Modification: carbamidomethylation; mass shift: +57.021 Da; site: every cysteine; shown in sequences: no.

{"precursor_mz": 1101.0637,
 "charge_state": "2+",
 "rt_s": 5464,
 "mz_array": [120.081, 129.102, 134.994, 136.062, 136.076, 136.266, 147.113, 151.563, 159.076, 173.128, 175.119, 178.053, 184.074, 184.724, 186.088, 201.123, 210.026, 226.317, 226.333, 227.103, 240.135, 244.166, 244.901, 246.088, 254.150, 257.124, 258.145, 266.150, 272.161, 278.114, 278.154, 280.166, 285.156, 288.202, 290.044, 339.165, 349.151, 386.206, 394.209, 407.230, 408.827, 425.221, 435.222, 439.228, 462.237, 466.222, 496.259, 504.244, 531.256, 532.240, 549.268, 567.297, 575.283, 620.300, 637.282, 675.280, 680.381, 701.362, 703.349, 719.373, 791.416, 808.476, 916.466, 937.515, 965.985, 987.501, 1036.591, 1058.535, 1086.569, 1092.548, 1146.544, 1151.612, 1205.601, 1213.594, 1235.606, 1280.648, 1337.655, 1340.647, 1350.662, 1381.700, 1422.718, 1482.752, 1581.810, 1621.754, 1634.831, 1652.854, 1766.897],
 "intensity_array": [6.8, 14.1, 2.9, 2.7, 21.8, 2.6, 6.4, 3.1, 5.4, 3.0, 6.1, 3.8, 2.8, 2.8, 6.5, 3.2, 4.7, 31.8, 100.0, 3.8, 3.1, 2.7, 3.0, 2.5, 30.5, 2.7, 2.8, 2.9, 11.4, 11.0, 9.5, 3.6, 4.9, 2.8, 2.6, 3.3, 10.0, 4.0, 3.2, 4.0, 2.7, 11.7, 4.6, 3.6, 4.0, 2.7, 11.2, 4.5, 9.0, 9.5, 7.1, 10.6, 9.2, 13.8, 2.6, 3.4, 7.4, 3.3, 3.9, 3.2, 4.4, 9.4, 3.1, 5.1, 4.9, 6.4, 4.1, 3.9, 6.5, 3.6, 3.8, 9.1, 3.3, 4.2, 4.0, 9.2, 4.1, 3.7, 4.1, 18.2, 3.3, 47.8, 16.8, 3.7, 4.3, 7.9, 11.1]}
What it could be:
1) ASLYNAVTTEDVEKLAAFMK	99%
PTMs: none
Error: +1.9 ppm
Intensity explained: 59%
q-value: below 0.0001
Residues the ladder does not order: A1-S2
Interpreted peaks:
mz,ion
1482.752,y(13)
254.150,b(3)-H2O
136.076,imm(Y)
1381.700,y(12)
1581.810,y(14)
129.102,y(1)-H2O
620.300,b(6)
425.221,y(3)
272.161,b(3)
496.259,y(4)
1766.897,y(16)
278.114,int YN
567.297,y(5)
349.151,int YNA
532.240,b(5)-NH3
278.154,y(2)
808.476,y(7)
1280.648,y(11)
1151.612,y(10)
531.256,b(5)-H2O
1652.854,y(15)
680.381,y(6)
549.268,b(5)
120.081,imm(F)
186.088,int NA
147.113,y(1)
159.076,b(2)
937.515,y(8)
285.156,int NAV
435.222,b(4)
791.416,y(14)(2+)
1634.831,b(15)
1036.591,y(9)
407.230,a(4)
386.206,int NAVT
462.237,int LYNA
1092.548,precursor-NH3(2+)
701.362,b(7)-H2O
719.373,b(7)
201.123,int SL
240.135,int EK-H2O
173.128,int SL-CO
258.145,int EK
244.166,a(3)

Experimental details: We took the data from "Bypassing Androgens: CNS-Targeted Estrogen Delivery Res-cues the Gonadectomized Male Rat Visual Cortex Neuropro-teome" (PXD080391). organism=Rattus norvegicus. Conditions of this sample: strain: Brown Norway; material: visual cortex; treatment: orchiectomy. Proteolytic enzyme: trypsin. Analysis was carried out on Orbitrap Exploris 480.